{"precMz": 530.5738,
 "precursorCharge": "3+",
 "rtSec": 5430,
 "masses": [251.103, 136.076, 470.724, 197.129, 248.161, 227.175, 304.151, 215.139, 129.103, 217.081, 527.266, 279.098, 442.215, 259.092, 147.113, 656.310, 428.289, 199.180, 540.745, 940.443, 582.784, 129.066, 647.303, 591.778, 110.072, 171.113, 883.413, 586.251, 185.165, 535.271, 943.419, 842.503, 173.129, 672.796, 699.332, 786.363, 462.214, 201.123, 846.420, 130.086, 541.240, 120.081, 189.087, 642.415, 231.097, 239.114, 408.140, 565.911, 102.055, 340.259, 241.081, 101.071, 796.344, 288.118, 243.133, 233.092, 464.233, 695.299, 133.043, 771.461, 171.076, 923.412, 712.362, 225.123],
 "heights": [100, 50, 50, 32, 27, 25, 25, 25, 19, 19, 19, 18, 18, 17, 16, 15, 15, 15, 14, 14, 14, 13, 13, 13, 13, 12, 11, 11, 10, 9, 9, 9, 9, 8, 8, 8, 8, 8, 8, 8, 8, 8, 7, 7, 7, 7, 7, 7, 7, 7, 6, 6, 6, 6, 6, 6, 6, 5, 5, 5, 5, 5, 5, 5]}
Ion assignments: y4 (586.251), y5 +I (699.332), y6 +S (786.363), y7 +P (883.413), y7++ (442.215), y8 +G (940.443), y8++ (470.724), y9++ +I (527.266), y11++ +EE (656.310), b2 +DY (279.098), b3 +E (408.140), y8-NH3 (923.412), y8-NH3++ (462.214), y10-H2O++ (582.784), y11-H2O++ (647.303), a2 (251.103), int(IG) (171.113), int(SI-CO) (173.129), int(SI) (201.123), int(EI-CO) (215.139), int(EI-H2O) (225.123), int(EE-CO) (231.097), int(EE-H2O) (241.081), int(EI) (243.133), int(EE) (259.092), imm. E (102.055), imm. H (110.072), imm. C(cam) (133.043), imm. Y (136.076)
Candidate sequences:
  DYEEIGPSIC[Carbamidomethyl]RHN - 0.99
Error: +3.5 ppm
Matched intensity: 55%
Bonds covered: 8 of 12
Protein match: Actin-related protein 3 (ACTR3, P61158)
Residues: 399-411
Protein's organism: Homo sapiens
Residues the ladder does not order: D1-Y2, C10-N13

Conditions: The sample comes from Homo sapiens. Recorded for this sample: material: colorectal tissue, microdissected cells (FFPE); clinical group: cancer. Fragmented using HCD.